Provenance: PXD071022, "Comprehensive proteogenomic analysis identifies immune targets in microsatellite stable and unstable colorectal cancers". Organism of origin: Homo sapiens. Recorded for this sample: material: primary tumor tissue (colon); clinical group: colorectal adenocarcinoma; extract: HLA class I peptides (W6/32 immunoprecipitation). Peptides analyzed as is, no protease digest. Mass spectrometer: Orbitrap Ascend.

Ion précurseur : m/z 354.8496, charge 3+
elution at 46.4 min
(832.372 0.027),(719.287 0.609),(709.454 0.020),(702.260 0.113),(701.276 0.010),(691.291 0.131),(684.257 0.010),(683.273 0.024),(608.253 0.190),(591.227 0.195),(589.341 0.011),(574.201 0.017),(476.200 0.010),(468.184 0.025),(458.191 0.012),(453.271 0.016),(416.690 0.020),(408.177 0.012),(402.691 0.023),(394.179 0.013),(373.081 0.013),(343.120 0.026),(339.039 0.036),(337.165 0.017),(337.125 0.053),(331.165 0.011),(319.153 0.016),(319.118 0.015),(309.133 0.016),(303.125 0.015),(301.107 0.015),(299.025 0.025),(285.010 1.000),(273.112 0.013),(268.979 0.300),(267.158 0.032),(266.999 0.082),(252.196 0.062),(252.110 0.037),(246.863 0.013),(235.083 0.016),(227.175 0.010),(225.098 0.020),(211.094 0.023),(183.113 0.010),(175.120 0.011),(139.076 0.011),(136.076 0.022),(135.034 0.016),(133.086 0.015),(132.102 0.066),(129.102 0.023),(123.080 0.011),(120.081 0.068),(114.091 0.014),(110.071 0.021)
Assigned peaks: y1 +L (132.10), b2 +NH (252.11), b4 +SH (476.20), b5 +D (591.23), b6 +Q (719.29), b7 +L (832.37), b7++ (416.69), y1-H2O (114.09), b2-NH3 (235.08), b4-H2O (458.19), b5-NH3 (574.20), b6-H2O (701.28), b6-NH3 (702.26), b7-NH3++ (408.18), a6 (691.29), SHDQ internal (468.18), imm(H) (110.07)
Possible identities: {"NHSHDQLVL": 0.99}
Modifications: none; Elemental formula: C45H71N15O15; Precursor mass error: +1.5 ppm; Residues the ladder does not order: N1-H2, S3-H4